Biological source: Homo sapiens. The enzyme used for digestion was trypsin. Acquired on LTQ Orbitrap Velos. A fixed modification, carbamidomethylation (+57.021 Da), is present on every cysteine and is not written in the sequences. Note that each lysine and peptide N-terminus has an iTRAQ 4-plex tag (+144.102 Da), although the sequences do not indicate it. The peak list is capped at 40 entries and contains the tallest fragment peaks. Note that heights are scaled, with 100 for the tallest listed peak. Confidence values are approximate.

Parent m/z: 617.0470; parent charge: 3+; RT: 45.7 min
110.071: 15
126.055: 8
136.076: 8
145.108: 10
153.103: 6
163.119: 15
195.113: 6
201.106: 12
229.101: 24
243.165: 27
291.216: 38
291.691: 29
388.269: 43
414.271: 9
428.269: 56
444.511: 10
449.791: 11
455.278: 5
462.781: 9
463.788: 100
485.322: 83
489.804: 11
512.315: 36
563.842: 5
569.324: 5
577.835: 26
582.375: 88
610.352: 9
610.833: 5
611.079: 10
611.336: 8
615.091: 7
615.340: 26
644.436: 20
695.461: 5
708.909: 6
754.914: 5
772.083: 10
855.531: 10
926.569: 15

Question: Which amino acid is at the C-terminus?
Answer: Lysine, symbol K.

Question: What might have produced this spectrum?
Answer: LKNPNAPMLPPPK (high)

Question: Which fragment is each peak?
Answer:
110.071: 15 n/a
126.055: 8 n/a
136.076: 8 n/a
145.108: 10 tag ion
153.103: 6 n/a
163.119: 15 n/a
195.113: 6 int. PP
201.106: 12 int. PM-CO
229.101: 24 int. PM
243.165: 27 y3²⁺
291.216: 38 y1
291.691: 29 y4²⁺
388.269: 43 y2
414.271: 9 n/a
428.269: 56 b5²⁺
444.511: 10 n/a
449.791: 11 n/a
455.278: 5 b6-NH3²⁺
462.781: 9 n/a
463.788: 100 b6²⁺
485.322: 83 y3
489.804: 11 n/a
512.315: 36 b7²⁺
563.842: 5 n/a
569.324: 5 b8-NH3²⁺
577.835: 26 b8²⁺
582.375: 88 y4
610.352: 9 n/a
610.833: 5 n/a
611.079: 10 n/a
611.336: 8 n/a
615.091: 7 n/a
615.340: 26 n/a
644.436: 20 b3
695.461: 5 y5
708.909: 6 n/a
754.914: 5 n/a
772.083: 10 n/a
855.531: 10 b5
926.569: 15 b6

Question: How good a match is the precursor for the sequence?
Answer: m/z calculated: 617.0413. Resulting error: +9.2 ppm.

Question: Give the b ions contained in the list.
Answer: b3, b5, b6, b7 and b8.

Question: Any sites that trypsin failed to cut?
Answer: 1 altogether: after K2.

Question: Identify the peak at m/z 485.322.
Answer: Ion y3 is the peak at m/z 485.322: the last 3 residues (PPK), charge 1+.